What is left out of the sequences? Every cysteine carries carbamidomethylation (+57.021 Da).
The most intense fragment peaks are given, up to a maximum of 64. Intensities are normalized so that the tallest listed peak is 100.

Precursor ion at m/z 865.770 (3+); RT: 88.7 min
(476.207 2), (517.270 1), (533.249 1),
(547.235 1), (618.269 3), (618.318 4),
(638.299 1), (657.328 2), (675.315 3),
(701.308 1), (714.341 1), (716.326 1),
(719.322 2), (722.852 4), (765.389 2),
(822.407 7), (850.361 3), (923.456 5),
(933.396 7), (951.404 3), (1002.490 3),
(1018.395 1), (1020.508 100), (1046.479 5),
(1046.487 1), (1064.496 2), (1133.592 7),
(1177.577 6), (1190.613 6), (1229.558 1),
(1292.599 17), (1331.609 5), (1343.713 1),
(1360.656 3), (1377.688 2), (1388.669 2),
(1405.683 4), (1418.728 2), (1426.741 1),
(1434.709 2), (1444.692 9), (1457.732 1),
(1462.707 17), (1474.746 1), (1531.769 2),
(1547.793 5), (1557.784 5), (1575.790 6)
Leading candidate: SDKTDATMTILDIGIPTGFTVENR
Estimated confidence: 99%
Lower-ranked matches: nothing close
Modified residues: none; Chemical formula: C111H183N29O40S; Theoretical neutral mass: 2594.2898 Da; Bond coverage: 16 of 23; Neutral mass: 2594.288 Da
Ion assignments: {"1020.508": "y9+", "1462.707": "b14+", "1292.599": "b12+", "1444.692": "b14-H2O+", "1133.592": "y10+", "822.407": "y7+", "933.396": "b9-H2O+", "1575.790": "b15+", "1190.613": "y11+", "1177.577": "b11+", "1046.479": "b10-H2O+", "1557.784": "b15-H2O+", "923.456": "y8+", "1547.793": "a15+", "1405.683": "b13+", "722.852": "b14-H2O++", "618.318": "y5+", "951.404": "b9+", "1002.490": "y9-H2O+", "850.361": "b8+", "618.269": "b6+", "719.322": "b7+", "1377.688": "a13+", "476.207": "b9++", "1434.709": "a14+", "765.389": "y6+", "1064.496": "b10+", "1418.728": "y13+", "1388.669": "b13-NH3+", "701.308": "b7-H2O+", "517.270": "y4+", "547.235": "b5+"}

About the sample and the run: Protease used: trypsin. Data acquired on timsTOF Pro.